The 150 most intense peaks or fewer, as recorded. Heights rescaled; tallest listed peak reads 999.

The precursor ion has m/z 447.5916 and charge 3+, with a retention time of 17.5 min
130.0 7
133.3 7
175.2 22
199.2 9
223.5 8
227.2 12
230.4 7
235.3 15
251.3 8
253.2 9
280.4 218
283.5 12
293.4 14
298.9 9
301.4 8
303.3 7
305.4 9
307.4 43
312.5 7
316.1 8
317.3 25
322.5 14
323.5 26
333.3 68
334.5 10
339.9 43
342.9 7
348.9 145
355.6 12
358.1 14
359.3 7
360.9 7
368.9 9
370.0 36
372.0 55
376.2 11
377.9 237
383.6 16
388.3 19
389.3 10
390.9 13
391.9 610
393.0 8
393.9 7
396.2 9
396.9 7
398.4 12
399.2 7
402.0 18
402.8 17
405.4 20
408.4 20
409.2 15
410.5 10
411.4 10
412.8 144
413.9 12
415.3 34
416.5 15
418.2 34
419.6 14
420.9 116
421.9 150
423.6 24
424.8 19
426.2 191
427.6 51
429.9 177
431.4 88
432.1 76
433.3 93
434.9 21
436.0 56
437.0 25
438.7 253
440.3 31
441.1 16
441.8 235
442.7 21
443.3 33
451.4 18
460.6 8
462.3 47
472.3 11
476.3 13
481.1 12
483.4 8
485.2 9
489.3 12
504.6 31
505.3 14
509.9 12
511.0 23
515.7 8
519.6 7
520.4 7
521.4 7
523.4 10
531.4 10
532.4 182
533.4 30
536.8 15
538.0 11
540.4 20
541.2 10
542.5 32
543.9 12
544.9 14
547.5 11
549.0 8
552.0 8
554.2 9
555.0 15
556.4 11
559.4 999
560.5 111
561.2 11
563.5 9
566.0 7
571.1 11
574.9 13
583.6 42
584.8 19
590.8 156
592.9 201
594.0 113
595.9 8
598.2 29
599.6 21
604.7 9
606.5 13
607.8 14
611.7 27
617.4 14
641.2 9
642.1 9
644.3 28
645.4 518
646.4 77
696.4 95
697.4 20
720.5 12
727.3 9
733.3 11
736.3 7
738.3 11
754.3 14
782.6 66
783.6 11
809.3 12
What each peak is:
175.2,y1
333.3,y3
462.3,y4
559.4,y5
280.4,y5++
696.4,y6
348.9,y6++
433.3,b1
532.4,b2
645.4,b3
782.6,b4
391.9,b4++
440.3,b5++
431.4,b5-H2O++
441.8,parent-H2O+++
533.4,b2 M+1
560.5,y5 M+1
646.4,b3 M+1
697.4,y6 M+1
783.6,b4 M+1
Assignment: (+304.21)-QVLHPEASR
Assignment confidence: 0.99
Not ruled out: none found
Molecular formula: C52[13C]7H98N16[15N]2O17
Theoretical neutral mass: 1339.7533 Da
Mass error: -0.2 ppm
Share of listed intensity explained: 50%
Cleavages seen: 7 of 8
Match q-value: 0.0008
Protein match: Epithelial splicing regulatory protein 2 (ESRP2, Q9H6T0)
Residues: 138-146
Observed mass: 1339.753 Da

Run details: The origin of the sample is Homo sapiens. Urea lysis, reduction/alkylation, LysC/trypsin digestion, TMTpro 16-plex labelling, high-pH RP fractionation (24 proteome fractions; Fe-NTA then TiO2 phosphoenrichment), nanoLC C18 120 min on Orbitrap Fusion Lumos, SPS-MS3 for proteome, HCD MS2 for phosphoproteome. The enzyme used for digestion was trypsin. The instrument in this experiment was Orbitrap Fusion Lumos; ions were fragmented by CID. MS2 resolution: low (0.5 m/z tolerance).